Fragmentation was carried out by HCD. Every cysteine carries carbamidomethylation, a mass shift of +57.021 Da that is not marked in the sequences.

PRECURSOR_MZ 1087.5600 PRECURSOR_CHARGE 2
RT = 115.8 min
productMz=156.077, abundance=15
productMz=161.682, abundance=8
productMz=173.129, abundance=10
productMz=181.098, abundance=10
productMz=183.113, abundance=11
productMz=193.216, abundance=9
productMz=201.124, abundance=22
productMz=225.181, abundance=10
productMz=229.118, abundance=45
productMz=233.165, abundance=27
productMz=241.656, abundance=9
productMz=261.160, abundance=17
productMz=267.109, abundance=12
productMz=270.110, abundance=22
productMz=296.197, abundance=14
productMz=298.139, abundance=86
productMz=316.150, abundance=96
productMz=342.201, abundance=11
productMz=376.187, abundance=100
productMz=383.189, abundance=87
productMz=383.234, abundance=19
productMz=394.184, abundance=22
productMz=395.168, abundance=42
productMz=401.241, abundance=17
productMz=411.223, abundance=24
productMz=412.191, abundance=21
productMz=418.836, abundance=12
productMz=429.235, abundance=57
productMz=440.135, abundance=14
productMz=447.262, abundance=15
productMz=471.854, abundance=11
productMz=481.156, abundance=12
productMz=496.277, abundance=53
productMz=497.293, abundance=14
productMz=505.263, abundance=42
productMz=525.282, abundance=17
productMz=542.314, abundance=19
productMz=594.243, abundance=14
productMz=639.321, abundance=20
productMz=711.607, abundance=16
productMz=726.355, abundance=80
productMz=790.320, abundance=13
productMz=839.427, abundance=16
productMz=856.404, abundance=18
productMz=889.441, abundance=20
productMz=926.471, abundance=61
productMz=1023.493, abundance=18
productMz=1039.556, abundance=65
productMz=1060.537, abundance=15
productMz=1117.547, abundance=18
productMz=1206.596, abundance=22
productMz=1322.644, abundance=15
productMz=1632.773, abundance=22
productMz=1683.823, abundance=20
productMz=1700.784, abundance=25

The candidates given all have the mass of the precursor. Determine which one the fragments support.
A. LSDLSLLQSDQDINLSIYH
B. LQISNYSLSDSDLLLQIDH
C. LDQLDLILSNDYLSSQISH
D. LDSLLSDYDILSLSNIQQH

LDSLLSDYDILSLSNIQQH, option D. b and y ions that find a matching peak: 4 for A, 1 for B, 2 for C and 13 for D.

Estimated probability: 99%
Labelled peaks: y1 (156.08); a2 (201.12); b2 (229.12); y2-NH3 (267.11); b3-H2O (298.14); b3 (316.15); internal DIL (342.20); y3-H2O (394.18); y3-NH3 (395.17); a4 (401.24); b4-H2O (411.22); y3 (412.19); b4 (429.24); internal SDYD (481.16); internal YDIL (505.26); y4 (525.28); b5 (542.31); y5 (639.32); y6 (726.36); y7 (839.43); b8-H2O (889.44); y8 (926.47); y9 (1039.56); b10-H2O (1117.55); y14 (1632.77)